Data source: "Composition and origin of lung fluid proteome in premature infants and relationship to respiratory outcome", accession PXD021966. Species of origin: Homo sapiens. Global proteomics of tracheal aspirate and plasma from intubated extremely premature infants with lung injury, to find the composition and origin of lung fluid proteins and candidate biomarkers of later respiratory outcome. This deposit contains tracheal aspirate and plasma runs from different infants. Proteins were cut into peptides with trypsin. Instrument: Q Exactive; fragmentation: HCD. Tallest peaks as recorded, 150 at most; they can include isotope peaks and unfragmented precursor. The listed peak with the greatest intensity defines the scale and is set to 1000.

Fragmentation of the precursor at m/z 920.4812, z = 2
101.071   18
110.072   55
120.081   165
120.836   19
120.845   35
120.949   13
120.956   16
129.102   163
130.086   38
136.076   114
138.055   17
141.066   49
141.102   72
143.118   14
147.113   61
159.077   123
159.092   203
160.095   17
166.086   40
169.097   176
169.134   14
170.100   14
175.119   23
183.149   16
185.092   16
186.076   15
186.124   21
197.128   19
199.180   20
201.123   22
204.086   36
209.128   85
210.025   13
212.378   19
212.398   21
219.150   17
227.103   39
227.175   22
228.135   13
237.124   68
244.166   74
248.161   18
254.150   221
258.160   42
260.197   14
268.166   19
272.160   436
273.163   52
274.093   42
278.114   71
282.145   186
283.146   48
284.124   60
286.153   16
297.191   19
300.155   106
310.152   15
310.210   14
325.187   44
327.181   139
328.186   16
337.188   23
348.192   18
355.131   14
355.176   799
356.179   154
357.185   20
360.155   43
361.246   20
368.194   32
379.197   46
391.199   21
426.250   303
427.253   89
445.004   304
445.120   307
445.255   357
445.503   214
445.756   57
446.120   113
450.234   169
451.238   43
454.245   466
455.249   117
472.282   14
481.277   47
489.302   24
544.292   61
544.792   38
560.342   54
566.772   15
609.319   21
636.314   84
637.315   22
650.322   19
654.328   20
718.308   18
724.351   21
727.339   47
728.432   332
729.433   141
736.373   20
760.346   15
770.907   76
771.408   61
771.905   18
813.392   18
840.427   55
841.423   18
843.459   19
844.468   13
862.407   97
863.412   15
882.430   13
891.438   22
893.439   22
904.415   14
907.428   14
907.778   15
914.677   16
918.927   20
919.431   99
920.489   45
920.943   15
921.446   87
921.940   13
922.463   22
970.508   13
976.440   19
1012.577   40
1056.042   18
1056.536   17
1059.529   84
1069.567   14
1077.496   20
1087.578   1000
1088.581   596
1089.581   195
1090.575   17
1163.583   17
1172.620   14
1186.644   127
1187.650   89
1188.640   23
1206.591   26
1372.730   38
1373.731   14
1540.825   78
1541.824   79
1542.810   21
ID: E(+57.02)IPAWVPFDPAAQITK
Confidence: 35%
Could also be: (+57.02)-EIPAWVPFDPAAQITK (prob. 25%)
Measured neutral mass: 1838.948 Da
Peaks accounted for (best match):
immonium Q 101.071
immonium F 120.081
y1-H2O 129.102
y1-NH3 130.086
y1 147.113
a1 159.077
immonium W 159.092
immonium W iso1 160.095
y2 248.161
a2 272.160
a2 iso1 273.163
b2-H2O 282.145
b2-H2O iso1 283.146
int DPA 284.124
b2 300.155
int PAW 355.176
int PAW iso1 356.179
int PAW iso2 357.185
int PFD 360.155
y3 361.246
int PAAQ 368.194
b3-H2O 379.197
b4-H2O 450.234
b4-H2O iso1 451.238
int PAWV 454.245
int PAWV iso1 455.249
y4-NH3 472.282
int PAAQI 481.277
y4 489.302
y10++ 544.292
y10++ iso1 544.792
y5 560.342
b5-H2O 636.314
b5-H2O iso1 637.315
b5 654.328
y7 728.432
y7 iso1 729.433
y14++ 770.907
y14++ iso1 771.408
y14++ iso2 771.905
y8 843.459
y8 iso1 844.468
parent++ 920.489
y10-H2O 1069.567
y10 1087.578
y10 iso1 1088.581
y10 iso2 1089.581
y10 iso3 1090.575
y11 1186.644
y11 iso1 1187.650
y12 1372.730
y12 iso1 1373.731
y14 1540.825
y14 iso1 1541.824